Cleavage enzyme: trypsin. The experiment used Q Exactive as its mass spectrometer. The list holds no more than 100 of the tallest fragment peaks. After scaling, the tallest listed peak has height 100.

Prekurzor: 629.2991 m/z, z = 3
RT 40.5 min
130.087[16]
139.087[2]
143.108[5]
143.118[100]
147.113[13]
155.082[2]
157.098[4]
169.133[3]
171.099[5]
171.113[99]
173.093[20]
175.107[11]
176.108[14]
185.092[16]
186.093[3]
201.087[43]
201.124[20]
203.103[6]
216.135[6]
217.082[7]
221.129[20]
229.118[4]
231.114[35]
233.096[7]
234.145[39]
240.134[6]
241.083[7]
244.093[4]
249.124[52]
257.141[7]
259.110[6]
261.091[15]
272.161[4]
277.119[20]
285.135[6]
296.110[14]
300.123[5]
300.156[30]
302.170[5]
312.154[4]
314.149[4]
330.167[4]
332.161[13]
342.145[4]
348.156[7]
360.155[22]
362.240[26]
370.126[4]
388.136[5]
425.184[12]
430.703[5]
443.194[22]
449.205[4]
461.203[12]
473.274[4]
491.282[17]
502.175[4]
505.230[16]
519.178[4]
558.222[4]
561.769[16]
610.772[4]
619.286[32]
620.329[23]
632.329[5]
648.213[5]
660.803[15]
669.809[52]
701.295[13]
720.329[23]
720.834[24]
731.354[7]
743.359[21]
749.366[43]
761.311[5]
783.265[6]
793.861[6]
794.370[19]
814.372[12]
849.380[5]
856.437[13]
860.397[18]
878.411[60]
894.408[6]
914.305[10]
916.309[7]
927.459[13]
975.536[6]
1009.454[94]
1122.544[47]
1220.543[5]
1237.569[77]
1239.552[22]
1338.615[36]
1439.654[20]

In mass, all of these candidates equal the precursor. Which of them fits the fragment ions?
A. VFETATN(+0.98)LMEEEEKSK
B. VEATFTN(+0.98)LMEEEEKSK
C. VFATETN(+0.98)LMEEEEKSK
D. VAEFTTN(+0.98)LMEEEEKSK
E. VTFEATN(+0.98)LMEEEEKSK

Selected: D, VAEFTTN(+0.98)LMEEEEKSK. Series b and y, matched ions: 15 for A, 18 for B, 15 for C, 20 for D and 16 for E.

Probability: 0.99
Annotation:
y1	147.113
y2	234.145
y3	362.240
y4	491.282
y5	620.329
y6	749.366
y7	878.411
y8	1009.454
y8^2+	505.230
y9	1122.544
y9^2+	561.769
y10	1237.569
y10^2+	619.286
y11	1338.615
y11^2+	669.809
y12	1439.654
y12^2+	720.329
y13^2+	793.861
b2	171.113
b3	300.156
y1-NH3	130.087
y2-H2O	216.135
y4-H2O	473.274
y6-H2O	731.354
y7-H2O^2+	430.703
y10-NH3	1220.543
y10-NH3^2+	610.772
y11-H2O^2+	660.803
y14-H2O^2+	849.380
b8-NH3	860.397
a2	143.118
a3	272.161
int AE-CO	173.093
int TT-CO	175.107
int TT-H2O	185.092
int AE	201.087
int N(+0.98)L-CO	201.124
int TT	203.103
int TN(+0.98)	217.082
int FT-CO	221.129
int N(+0.98)L	229.118
int FT-H2O	231.114
int ME-CO	233.096
int FT	249.124
int EF-H2O	259.110
int ME	261.091
int EF	277.119
int TN(+0.98)L-H2O	312.154
int TN(+0.98)L	330.167
int AEF	348.156
int EEE-H2O	370.126
int EEE	388.136
int AEFT	449.205
int TN(+0.98)LM	461.203
int MEEE	519.178
y12^2+ M+1	720.834